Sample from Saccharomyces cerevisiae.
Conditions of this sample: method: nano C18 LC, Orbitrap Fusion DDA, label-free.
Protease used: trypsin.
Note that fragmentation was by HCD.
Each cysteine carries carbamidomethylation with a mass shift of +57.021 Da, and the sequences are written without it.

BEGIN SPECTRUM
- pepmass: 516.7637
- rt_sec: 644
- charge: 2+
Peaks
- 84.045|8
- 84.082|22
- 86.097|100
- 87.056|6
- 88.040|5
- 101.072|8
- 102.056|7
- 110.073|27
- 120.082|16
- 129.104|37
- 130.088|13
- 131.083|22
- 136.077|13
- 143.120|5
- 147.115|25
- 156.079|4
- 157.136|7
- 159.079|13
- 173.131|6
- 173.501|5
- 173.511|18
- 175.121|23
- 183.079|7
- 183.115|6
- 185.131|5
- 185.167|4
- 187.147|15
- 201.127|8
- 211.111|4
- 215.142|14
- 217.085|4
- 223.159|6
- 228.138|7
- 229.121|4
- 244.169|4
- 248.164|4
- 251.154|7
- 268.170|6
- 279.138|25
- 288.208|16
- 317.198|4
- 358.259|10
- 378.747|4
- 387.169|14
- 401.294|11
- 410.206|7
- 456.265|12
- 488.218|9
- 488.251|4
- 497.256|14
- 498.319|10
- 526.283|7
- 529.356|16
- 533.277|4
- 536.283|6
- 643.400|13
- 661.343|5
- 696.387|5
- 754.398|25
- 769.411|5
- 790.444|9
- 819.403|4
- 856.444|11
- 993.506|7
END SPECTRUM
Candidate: TNDFVPPSR [fairly high]
Modifications: none
Error: +8.9 ppm
Explained intensity: 8%
Protein: Branchpoint-bridging protein (MSL5, Q12186)
Protein positions: 81-89
Species: Saccharomyces cerevisiae
Precursor neutral mass: 1031.513 Da
Residues whose order the peaks leave open: T1-V5, P6-S8
What each peak is:
87.06: imm N
88.04: imm D
120.08: imm F
175.12: y1
456.27: y4